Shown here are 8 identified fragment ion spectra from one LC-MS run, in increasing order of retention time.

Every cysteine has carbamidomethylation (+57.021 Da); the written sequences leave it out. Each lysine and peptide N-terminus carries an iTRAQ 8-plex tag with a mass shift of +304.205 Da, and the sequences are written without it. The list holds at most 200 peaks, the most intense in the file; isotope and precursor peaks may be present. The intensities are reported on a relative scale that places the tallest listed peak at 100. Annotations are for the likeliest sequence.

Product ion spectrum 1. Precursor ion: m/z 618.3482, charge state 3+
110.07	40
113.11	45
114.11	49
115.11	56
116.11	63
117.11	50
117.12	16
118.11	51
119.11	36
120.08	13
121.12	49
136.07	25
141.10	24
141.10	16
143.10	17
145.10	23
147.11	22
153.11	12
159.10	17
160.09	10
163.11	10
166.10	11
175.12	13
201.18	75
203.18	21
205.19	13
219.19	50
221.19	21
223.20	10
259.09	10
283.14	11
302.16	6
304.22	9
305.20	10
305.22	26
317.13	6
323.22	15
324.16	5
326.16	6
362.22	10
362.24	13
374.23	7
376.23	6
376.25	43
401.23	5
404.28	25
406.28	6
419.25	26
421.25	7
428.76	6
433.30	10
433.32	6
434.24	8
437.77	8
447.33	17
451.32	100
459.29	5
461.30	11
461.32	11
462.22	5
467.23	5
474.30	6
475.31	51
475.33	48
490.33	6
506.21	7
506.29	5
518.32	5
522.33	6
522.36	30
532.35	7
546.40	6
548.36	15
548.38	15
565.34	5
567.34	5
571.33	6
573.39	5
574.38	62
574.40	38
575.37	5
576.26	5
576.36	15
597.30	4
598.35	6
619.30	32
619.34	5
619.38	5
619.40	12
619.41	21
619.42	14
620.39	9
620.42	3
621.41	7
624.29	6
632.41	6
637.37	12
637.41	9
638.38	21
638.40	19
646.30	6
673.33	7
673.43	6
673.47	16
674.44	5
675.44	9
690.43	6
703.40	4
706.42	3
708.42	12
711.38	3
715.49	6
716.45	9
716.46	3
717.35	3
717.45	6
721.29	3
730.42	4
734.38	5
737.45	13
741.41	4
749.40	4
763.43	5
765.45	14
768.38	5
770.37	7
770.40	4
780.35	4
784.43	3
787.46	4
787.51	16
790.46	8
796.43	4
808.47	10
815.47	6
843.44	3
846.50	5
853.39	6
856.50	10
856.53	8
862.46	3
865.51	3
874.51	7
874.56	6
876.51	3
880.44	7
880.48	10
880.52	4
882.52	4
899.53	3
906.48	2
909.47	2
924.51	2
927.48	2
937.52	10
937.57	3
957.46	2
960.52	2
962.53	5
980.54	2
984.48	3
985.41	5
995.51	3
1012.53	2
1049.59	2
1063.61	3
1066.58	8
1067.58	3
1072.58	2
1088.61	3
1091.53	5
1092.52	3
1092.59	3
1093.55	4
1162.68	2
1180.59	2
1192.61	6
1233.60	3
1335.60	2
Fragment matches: 451.32 y1, 522.36 y2, 637.37 y3, 708.42 y4, 765.45 y5, 880.48 y6, 1066.58 y8, 376.25 b1, 574.38 b3, 673.47 b4, 874.51 b6, 1088.61 b8, 862.46 y6-H2O, 730.42 y12-H2O^2+, 856.53 b6-H2O, 447.33 a2, 546.40 a3, 113.11 tag reporter, 114.11 tag reporter, 115.11 tag reporter, 116.11 tag reporter, 117.11 tag reporter, 117.12 tag reporter, 118.11 tag reporter, 119.11 tag reporter, 121.12 tag reporter, 1067.58 y8 isotope
Match: AVVVNSVDGADAK [very likely]
Elemental formula: C66[13C]14H137N21[15N]2O26 | Bonds covered: 11 of 12 | Organism: Arachis hypogaea | Neutral mass: 1852.023 Da | Stretches of unproven order: none

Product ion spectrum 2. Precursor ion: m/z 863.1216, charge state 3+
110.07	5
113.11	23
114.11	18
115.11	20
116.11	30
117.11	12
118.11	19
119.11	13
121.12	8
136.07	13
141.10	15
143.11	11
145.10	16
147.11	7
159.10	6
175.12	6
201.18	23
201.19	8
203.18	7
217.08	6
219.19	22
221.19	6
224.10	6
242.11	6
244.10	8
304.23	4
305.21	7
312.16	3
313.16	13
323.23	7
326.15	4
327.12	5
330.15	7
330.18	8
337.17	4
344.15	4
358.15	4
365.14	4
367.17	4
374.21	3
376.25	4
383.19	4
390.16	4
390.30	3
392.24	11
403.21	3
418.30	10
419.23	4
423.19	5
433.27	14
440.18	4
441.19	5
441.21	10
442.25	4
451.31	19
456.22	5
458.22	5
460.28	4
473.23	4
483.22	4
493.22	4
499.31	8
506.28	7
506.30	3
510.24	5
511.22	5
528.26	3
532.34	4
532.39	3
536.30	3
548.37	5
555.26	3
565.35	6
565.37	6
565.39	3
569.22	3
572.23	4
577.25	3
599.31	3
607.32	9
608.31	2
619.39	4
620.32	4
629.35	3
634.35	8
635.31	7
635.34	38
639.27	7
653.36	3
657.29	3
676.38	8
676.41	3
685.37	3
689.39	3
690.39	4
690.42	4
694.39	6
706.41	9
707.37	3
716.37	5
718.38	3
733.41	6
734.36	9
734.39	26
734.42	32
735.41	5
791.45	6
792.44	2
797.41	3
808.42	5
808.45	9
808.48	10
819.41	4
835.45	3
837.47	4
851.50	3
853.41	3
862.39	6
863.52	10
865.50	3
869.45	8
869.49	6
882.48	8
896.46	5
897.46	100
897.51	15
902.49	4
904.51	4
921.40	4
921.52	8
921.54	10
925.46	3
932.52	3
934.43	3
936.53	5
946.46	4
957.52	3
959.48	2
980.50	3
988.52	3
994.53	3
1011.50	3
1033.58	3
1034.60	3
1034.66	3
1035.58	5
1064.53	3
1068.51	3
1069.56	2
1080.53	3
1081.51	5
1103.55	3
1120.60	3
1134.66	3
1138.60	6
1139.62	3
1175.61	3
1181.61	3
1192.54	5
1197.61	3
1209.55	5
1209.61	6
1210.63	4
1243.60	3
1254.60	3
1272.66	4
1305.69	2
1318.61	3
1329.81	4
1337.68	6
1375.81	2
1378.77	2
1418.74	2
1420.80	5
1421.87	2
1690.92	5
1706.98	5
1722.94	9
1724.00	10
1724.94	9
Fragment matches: 451.31 y1, 565.37 y2, 694.39 y3, 808.45 y4, 921.54 y5, 1034.60 y6, 1378.77 y9, 1690.92 y13, 392.24 b1, 506.28 b2, 635.34 b3, 734.39 b4, 897.46 b5, 994.53 b6, 1209.61 b9, 1337.68 b10, 676.41 y3-H2O, 904.51 y5-NH3, 1064.53 b7-NH3, 706.41 a4, 224.10 internal-PSG-H2O, 242.11 internal-PSG, 441.21 internal-PSGAQ, 136.07 imm(Y), 305.21 tag ion, 113.11 tag reporter, 114.11 tag reporter, 115.11 tag reporter, 116.11 tag reporter, 117.11 tag reporter, 118.11 tag reporter, 119.11 tag reporter, 121.12 tag reporter
Match: SNEVYPSGAQSELLNENK [near certain]
Elemental formula: C97[13C]14H179N29[15N]2O39 | Bonds covered: 14 of 17 | Neutral mass: 2586.343 Da | Stretches of unproven order: S7-A9, S11-E12

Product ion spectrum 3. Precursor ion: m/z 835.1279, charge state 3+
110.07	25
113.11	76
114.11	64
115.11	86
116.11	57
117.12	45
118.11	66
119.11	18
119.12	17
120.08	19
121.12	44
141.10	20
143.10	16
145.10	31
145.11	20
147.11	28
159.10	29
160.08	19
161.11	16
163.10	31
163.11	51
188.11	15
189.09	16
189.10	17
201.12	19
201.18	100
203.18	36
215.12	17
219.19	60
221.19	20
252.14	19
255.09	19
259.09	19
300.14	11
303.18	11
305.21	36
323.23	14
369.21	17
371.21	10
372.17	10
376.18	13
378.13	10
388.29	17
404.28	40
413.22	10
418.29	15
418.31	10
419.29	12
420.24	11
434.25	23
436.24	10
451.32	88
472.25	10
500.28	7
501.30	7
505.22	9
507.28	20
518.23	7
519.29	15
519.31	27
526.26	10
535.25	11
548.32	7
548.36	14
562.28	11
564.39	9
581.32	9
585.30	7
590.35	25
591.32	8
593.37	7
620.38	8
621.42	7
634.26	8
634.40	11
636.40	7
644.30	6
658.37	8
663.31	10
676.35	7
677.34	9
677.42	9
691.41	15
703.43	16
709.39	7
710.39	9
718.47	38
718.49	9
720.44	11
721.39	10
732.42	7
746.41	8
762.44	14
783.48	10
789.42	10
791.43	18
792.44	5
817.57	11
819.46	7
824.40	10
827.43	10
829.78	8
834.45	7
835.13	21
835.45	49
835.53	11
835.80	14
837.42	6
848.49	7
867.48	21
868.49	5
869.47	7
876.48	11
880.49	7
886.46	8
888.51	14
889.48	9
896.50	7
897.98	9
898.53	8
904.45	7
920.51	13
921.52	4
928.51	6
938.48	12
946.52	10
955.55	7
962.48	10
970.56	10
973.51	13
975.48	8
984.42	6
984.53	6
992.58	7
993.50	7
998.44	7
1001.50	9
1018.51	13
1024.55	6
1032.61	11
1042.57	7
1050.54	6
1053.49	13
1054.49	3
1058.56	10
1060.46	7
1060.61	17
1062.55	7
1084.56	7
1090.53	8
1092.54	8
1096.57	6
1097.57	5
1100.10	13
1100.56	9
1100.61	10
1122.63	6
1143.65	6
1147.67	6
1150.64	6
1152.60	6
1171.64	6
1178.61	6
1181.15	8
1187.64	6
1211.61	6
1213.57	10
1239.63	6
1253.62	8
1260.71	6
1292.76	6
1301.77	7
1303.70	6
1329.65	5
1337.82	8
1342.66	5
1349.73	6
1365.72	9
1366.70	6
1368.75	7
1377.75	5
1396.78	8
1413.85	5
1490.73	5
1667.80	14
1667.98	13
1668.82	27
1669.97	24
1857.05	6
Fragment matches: 451.32 y1, 938.48 y5, 1053.49 y6, 1253.62 y8, 1050.54 y13^2+, 404.28 b1, 519.31 b2, 590.35 b3, 703.43 b4, 1337.82 b7, 897.98 b11^2+, 691.41 y3-H2O, 984.53 y12-NH3^2+, 501.30 b2-H2O, 889.48 b11-NH3^2+, 1018.51 b13-NH3^2+, 835.13 precursor^3+, 113.11 tag reporter, 114.11 tag reporter, 115.11 tag reporter, 116.11 tag reporter, 117.12 tag reporter, 118.11 tag reporter, 119.11 tag reporter, 119.12 tag reporter, 121.12 tag reporter, 1054.49 y6 isotope
Match: VDAIKDSLDNDEEK [near certain]
Elemental formula: C86[13C]21H179N26[15N]3O38 | Bonds covered: 10 of 13 | Organism: Arachis hypogaea | Neutral mass: 2502.362 Da | Stretches of unproven order: K5-D6, N10-D11

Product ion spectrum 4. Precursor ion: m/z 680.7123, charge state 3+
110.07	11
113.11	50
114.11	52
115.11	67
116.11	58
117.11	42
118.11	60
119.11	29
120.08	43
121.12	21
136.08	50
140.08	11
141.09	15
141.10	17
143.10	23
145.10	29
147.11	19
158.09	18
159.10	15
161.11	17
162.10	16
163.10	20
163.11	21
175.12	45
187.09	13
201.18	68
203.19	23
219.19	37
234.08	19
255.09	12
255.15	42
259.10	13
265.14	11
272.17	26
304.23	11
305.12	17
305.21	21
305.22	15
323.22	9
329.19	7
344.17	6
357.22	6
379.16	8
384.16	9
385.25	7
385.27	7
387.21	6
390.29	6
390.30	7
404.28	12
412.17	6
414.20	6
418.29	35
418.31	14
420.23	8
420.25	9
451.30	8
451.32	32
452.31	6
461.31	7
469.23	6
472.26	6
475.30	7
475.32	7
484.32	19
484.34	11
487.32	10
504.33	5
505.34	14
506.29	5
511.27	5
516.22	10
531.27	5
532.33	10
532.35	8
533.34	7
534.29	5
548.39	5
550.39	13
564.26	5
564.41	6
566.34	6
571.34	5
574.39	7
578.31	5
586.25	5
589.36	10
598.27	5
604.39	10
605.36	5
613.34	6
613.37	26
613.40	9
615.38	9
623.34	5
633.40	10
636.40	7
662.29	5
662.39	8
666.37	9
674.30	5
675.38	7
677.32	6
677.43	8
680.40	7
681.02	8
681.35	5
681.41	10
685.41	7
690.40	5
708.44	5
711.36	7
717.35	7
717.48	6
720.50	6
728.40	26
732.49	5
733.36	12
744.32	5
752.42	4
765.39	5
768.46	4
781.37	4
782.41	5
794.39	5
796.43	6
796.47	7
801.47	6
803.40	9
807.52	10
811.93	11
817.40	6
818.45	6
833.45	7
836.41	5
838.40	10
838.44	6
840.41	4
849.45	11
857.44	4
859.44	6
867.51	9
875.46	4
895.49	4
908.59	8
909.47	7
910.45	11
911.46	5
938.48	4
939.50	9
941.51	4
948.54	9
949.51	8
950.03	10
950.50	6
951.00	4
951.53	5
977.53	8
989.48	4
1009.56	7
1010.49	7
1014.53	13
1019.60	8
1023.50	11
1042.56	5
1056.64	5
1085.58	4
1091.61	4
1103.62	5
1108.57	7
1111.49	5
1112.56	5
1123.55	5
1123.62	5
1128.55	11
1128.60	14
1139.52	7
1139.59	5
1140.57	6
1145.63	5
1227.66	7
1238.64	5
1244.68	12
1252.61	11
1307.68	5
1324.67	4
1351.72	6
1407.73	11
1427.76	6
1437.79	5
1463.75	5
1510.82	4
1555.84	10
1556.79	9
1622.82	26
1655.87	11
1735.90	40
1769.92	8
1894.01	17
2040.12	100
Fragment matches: 175.12 y1, 272.17 y2, 385.25 y3, 484.32 y4, 613.37 y5, 728.40 y6, 1145.63 y9, 1244.68 y10, 1407.73 y11, 1622.82 y13, 811.93 y13^2+, 418.29 b1, 532.35 b2, 633.40 b3, 1009.56 b6, 1427.76 b9, 1556.79 b10, 1655.87 b11, 158.09 y1-NH3, 255.15 y2-NH3, 711.36 y6-NH3, 1014.53 y8-NH3, 1128.60 y9-NH3, 1227.66 y10-NH3, 803.40 y13-NH3^2+, 615.38 b3-H2O, 1139.59 b7-NH3, 390.30 a1, 2040.12 precursor, 136.08 imm(Y), 113.11 tag reporter, 114.11 tag reporter, 115.11 tag reporter, 116.11 tag reporter, 117.11 tag reporter, 118.11 tag reporter, 119.11 tag reporter, 121.12 tag reporter
Match: INTYVNFRDEVLPR [near certain]
Elemental formula: C85[13C]7H146N25[15N]O26 | Bonds covered: 12 of 13 | Neutral mass: 2039.115 Da | Stretches of unproven order: F7-R8

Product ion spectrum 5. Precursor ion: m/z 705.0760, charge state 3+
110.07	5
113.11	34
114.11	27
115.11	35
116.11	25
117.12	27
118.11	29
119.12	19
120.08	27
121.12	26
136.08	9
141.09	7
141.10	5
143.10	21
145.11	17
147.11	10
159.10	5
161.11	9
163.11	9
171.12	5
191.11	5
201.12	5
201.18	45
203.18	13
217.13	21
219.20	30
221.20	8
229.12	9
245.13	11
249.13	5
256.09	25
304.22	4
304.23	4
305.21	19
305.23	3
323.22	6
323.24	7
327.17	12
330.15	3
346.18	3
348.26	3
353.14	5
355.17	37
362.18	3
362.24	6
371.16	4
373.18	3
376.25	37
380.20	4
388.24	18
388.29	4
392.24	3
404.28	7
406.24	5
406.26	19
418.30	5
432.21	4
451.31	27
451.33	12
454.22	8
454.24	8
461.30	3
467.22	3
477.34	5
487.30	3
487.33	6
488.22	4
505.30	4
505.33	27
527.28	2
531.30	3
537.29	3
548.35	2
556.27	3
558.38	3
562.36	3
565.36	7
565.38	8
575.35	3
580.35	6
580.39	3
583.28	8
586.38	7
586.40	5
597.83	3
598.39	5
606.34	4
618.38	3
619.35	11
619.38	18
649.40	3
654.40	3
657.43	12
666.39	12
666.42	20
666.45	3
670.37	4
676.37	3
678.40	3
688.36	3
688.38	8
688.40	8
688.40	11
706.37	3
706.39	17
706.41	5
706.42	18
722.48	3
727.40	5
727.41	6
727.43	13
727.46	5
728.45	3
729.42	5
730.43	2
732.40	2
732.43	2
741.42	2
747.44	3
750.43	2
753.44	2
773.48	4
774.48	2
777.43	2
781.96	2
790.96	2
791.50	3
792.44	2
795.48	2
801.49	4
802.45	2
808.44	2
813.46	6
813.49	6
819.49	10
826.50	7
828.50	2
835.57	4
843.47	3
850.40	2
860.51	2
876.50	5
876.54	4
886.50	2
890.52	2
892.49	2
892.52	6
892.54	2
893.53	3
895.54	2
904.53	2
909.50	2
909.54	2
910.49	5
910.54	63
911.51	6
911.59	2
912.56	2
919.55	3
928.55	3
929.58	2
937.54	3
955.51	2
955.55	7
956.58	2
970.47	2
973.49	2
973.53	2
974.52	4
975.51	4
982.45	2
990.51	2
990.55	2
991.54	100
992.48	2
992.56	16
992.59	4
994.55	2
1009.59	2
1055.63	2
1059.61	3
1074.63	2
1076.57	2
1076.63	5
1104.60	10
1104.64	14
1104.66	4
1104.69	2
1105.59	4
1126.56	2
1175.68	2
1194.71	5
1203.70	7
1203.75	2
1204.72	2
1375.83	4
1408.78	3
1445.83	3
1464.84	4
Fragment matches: 451.31 y1, 565.36 y2, 666.42 y3, 813.49 y4, 910.54 y5, 1009.59 y6, 505.30 y6^2+, 619.35 y8^2+, 406.26 b1, 505.33 b2, 619.38 b3, 819.49 b5, 876.50 b6, 991.54 b7, 1104.60 b8, 1203.70 b9, 795.48 y4-H2O, 892.52 y5-H2O, 992.56 y6-NH3, 1104.66 y7-H2O, 487.33 b2-H2O, 688.40 b4-H2O, 801.49 b5-H2O, 802.45 b5-NH3, 973.53 b7-H2O, 974.52 b7-NH3, 477.34 a2, 1076.63 a8, 113.11 tag reporter, 114.11 tag reporter, 115.11 tag reporter, 116.11 tag reporter, 117.12 tag reporter, 118.11 tag reporter, 119.12 tag reporter, 893.53 y5-H2O isotope
Match: TVNSLGDLVPFTNK [near certain]
Elemental formula: C81[13C]14H157N23[15N]2O28 | Bonds covered: 12 of 13 | Neutral mass: 2112.206 Da | Stretches of unproven order: S4-L5

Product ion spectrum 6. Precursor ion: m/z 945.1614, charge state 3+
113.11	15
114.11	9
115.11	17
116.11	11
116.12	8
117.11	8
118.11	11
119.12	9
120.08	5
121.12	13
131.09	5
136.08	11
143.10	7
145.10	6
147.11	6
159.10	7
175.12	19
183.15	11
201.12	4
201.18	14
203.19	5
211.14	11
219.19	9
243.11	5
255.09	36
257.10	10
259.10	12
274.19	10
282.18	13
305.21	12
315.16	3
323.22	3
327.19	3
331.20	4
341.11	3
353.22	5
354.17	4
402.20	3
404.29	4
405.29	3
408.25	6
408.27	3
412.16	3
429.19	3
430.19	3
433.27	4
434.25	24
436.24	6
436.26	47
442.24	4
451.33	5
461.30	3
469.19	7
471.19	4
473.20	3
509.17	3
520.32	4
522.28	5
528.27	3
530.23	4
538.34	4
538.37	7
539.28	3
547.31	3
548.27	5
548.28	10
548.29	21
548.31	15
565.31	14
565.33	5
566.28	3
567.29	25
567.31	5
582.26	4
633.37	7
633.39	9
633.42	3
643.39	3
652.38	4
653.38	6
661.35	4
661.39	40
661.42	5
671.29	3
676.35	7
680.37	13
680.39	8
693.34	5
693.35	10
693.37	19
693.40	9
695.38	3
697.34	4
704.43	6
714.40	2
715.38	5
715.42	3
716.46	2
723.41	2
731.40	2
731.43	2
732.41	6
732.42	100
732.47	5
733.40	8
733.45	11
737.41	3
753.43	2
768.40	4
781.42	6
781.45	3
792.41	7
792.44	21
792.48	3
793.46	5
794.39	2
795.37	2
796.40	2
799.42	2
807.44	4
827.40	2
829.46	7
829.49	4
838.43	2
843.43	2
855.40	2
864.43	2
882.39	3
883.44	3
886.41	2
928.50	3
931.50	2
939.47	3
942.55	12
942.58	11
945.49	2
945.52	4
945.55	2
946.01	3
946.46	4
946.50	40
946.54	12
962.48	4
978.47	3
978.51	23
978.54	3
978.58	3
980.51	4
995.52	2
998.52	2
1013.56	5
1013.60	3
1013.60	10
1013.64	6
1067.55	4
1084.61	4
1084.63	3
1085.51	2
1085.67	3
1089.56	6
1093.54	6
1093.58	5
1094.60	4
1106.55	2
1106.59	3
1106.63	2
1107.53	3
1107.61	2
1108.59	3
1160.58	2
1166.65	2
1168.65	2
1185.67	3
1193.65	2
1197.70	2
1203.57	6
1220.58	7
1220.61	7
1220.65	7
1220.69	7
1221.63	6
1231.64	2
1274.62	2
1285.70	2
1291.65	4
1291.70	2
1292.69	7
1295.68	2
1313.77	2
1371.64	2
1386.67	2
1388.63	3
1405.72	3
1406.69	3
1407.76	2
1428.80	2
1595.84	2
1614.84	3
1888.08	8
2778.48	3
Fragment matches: 175.12 y1, 274.19 y2, 565.31 y4, 693.37 y5, 792.44 y6, 978.51 y7, 1106.59 y8, 1220.61 y9, 1291.65 y10, 434.25 b1, 548.29 b2, 661.39 b3, 732.42 b4, 829.46 b5, 942.55 b6, 1013.60 b7, 1084.61 b8, 1185.67 b9, 548.28 y4-NH3, 676.35 y5-NH3, 1089.56 y8-NH3, 1203.57 y9-NH3, 1274.62 y10-NH3, 714.40 b4-H2O, 715.38 b4-NH3, 1168.65 b9-NH3, 1595.84 b13-H2O, 633.39 a3, 704.43 a4, 939.47 precursor-NH3^3+, 429.19 internal-NQW, 136.08 imm(Y), 305.21 tag ion, 113.11 tag reporter, 114.11 tag reporter, 115.11 tag reporter, 116.11 tag reporter, 116.12 tag reporter, 117.11 tag reporter, 118.11 tag reporter, 119.12 tag reporter, 121.12 tag reporter
Match: ENLAPLAATQDNANQWVQQYVR [near certain]
Elemental formula: C117[13C]7H193N36[15N]O39 | Bonds covered: 18 of 21 | Organism: Arachis hypogaea | Neutral mass: 2832.462 Da | Stretches of unproven order: Q10-N12, Q19-Y20

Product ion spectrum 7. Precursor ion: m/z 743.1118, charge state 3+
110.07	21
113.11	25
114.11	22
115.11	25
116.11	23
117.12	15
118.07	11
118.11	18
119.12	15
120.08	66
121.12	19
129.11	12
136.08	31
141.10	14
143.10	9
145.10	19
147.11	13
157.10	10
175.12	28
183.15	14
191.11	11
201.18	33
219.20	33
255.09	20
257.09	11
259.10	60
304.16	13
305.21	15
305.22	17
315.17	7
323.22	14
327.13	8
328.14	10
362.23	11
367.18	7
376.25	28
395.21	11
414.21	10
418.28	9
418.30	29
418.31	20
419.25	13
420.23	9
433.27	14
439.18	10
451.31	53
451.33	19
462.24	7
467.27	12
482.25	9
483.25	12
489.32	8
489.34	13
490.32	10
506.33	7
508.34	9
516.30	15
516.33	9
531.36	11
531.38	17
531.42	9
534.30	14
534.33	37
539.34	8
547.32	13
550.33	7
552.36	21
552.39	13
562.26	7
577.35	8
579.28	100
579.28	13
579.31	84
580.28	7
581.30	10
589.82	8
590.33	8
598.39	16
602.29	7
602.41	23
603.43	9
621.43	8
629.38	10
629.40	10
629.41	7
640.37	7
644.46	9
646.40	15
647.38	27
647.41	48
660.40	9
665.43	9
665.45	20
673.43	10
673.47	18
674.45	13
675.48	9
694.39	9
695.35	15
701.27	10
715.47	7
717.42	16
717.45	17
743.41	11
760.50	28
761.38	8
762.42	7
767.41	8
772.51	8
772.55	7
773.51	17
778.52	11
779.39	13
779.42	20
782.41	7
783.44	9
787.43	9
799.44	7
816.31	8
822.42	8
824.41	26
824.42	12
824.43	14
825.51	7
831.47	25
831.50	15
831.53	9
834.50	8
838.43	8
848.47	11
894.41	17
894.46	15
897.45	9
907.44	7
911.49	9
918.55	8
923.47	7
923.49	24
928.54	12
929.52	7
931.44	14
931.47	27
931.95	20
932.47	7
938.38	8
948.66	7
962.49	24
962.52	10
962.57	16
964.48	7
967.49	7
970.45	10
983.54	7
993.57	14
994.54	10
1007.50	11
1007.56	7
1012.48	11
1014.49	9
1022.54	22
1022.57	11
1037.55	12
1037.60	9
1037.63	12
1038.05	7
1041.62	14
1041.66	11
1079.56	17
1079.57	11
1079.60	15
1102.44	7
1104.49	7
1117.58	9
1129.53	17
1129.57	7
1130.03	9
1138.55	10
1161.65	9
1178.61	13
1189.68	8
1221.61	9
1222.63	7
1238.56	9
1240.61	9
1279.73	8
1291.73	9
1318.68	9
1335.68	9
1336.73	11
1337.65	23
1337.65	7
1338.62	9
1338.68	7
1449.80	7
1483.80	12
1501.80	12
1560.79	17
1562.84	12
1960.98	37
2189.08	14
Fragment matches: 451.31 y1, 552.36 y2, 665.45 y3, 948.66 y6, 695.35 b3, 824.41 b4, 923.49 b5, 1022.54 b6, 1079.57 b7, 1449.80 b11, 1318.68 b10-H2O, 994.54 a6, 113.11 tag reporter, 114.11 tag reporter, 115.11 tag reporter, 116.11 tag reporter, 117.12 tag reporter, 118.11 tag reporter, 119.12 tag reporter, 121.12 tag reporter
Match: EFNEVVGVTGLILTK [very likely]
Elemental formula: C88[13C]14H171N23[15N]2O29 | Bonds covered: 10 of 14 | Neutral mass: 2226.314 Da | Stretches of unproven order: E1-N3, V8-T9, G10-L11

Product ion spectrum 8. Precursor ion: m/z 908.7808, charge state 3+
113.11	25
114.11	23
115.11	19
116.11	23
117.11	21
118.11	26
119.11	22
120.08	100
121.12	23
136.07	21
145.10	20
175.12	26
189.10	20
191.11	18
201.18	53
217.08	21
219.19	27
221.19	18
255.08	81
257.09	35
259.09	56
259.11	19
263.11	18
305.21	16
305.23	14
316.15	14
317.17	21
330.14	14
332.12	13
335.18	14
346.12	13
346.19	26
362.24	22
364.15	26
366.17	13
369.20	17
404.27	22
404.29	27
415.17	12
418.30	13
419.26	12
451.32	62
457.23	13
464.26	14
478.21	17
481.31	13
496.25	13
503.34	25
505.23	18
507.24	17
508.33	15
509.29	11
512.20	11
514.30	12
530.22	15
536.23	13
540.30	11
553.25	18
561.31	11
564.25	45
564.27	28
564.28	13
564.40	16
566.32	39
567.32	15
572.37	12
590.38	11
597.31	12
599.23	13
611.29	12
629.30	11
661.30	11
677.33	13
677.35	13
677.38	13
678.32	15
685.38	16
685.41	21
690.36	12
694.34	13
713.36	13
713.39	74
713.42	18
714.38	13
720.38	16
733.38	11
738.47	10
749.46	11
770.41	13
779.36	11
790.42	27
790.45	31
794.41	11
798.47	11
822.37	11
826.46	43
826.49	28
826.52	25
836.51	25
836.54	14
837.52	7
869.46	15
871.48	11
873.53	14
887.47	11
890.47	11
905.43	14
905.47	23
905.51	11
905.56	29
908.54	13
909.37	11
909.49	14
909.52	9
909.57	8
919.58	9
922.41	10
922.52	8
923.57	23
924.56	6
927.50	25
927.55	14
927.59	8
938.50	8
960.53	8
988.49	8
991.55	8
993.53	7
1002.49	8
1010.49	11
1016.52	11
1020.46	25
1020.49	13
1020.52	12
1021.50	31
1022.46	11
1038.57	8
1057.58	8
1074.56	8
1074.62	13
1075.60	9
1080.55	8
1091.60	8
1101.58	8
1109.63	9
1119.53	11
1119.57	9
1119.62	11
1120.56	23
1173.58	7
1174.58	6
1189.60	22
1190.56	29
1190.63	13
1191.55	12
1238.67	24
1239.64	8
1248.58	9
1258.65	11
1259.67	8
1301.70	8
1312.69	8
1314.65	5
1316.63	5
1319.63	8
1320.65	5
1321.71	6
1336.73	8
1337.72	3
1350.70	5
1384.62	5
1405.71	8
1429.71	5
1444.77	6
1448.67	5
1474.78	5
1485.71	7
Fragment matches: 175.12 y1, 346.19 y3, 564.25 y5, 677.35 y6, 790.42 y7, 905.43 y8, 1020.49 y9, 1119.53 y10, 1319.63 y12, 1448.67 y13, 362.24 b1, 509.29 b2, 566.32 b3, 713.39 b4, 1189.60 b8, 1405.71 b10, 1173.58 y11-NH3, 1258.65 b9-H2O, 481.31 a2, 113.11 tag reporter, 114.11 tag reporter, 115.11 tag reporter, 116.11 tag reporter, 117.11 tag reporter, 118.11 tag reporter, 119.11 tag reporter, 121.12 tag reporter, 1174.58 y11-NH3 isotope
Match: GFGFITFDSEEAVDDLLSMGNR [near certain]
Elemental formula: C113[13C]7H182N29[15N]O40S | Bonds covered: 15 of 21 | Neutral mass: 2723.321 Da | Stretches of unproven order: I5-D8, E11-A12, S18-M19, G20-N21

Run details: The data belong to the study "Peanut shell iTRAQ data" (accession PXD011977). Species: Arachis hypogaea. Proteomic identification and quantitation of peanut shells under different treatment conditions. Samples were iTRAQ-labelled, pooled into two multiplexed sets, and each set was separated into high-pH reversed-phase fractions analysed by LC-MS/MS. Sample details: run type: fraction series; material: shell; extract: high-pH reversed-phase peptide fraction; itraq channels: mixed treatment conditions. Cleavage enzyme: trypsin. Data acquired on TripleTOF 5600.